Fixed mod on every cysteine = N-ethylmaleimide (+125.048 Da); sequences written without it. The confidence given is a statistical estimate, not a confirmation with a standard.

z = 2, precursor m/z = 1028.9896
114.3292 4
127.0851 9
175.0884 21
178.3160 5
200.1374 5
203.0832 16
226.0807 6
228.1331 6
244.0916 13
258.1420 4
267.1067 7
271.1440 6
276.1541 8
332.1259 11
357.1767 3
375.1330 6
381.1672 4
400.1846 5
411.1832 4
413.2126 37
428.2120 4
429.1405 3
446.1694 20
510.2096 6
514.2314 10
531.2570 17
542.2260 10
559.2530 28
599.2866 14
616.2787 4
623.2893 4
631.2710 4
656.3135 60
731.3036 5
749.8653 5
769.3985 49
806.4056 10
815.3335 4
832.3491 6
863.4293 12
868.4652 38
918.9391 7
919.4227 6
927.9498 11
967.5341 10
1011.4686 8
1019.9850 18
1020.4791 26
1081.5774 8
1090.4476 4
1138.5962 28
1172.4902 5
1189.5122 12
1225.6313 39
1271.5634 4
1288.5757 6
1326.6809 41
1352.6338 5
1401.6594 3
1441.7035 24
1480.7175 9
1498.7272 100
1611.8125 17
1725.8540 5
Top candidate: AMENLGDTSGNVVLGWHEK (prob. 99%)
Modified residues: none; Calculated mass: 2055.9684 Da; Backbone bonds with an ion: 16 of 18
Annotation:
- 175.0884: a2
- 200.1374: NL-CO internal
- 203.0832: b2
- 226.0807: EN-H2O internal
- 228.1331: NL internal
- 244.0916: EN internal
- 258.1420: y2-H2O
- 267.1067: HE internal
- 276.1541: y2
- 332.1259: b3
- 357.1767: ENL internal
- 375.1330: MEN internal
- 381.1672: GWH internal
- 400.1846: NLGD internal
- 413.2126: y3
- 429.1405: b4-NH3
- 446.1694: b4
- 510.2096: GWHE internal
- 531.2570: a5
- 542.2260: b5-NH3
- 559.2530: b5
- 599.2866: y4
- 616.2787: b6
- 656.3135: y5
- 731.3036: b7
- 749.8653: y14^2
- 769.3985: y6
- 806.4056: y15^2
- 832.3491: b8
- 863.4293: y16^2
- 868.4652: y7
- 918.9391: y17-H2O^2
- 927.9498: y17^2
- 967.5341: y8
- 1019.9850: precursor-H2O^2
- 1020.4791: precursor-NH3^2
- 1081.5774: y9
- 1090.4476: b11
- 1138.5962: y10
- 1172.4902: b12-NH3
- 1189.5122: b12
- 1225.6313: y11
- 1271.5634: b13-NH3
- 1288.5757: b13
- 1326.6809: y12
- 1401.6594: b14
- 1441.7035: y13
- 1480.7175: y14-H2O
- 1498.7272: y14
- 1611.8125: y15
- 1725.8540: y16

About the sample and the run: Species listed for the study: Yarrowia lipolytica and Rhodotorula toruloides. Sample conditions: strain: IFO0880; material: cells; method: label-free data-dependent acquisition, Orbitrap Fusion Lumos. Digestion enzyme: trypsin. Frag. method: HCD.